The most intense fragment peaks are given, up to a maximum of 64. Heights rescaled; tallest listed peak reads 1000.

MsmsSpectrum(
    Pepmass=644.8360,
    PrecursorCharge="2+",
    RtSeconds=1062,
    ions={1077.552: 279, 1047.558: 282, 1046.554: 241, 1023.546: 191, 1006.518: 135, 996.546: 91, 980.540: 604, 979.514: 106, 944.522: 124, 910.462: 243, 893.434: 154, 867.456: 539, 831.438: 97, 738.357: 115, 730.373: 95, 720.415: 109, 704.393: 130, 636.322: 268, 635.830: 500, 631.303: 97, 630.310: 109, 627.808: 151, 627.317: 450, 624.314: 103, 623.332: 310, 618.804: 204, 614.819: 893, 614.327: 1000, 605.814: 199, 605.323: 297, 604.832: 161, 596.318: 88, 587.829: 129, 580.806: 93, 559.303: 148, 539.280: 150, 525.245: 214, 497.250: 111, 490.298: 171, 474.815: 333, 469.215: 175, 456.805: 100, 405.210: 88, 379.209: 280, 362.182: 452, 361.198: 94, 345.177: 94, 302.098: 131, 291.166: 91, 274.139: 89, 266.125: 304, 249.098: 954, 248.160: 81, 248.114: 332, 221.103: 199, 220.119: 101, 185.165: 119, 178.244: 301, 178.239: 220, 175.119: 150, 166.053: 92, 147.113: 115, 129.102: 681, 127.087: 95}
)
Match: no peptide assigned
Measured neutral mass: 1287.657 Da

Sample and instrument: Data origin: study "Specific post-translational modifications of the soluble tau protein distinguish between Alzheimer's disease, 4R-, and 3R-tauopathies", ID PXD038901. In terms of species, the sample is from Homo sapiens. The proteins had been digested by trypsin. Mass spectrometer: Orbitrap Fusion Lumos. Fragmentation method: HCD.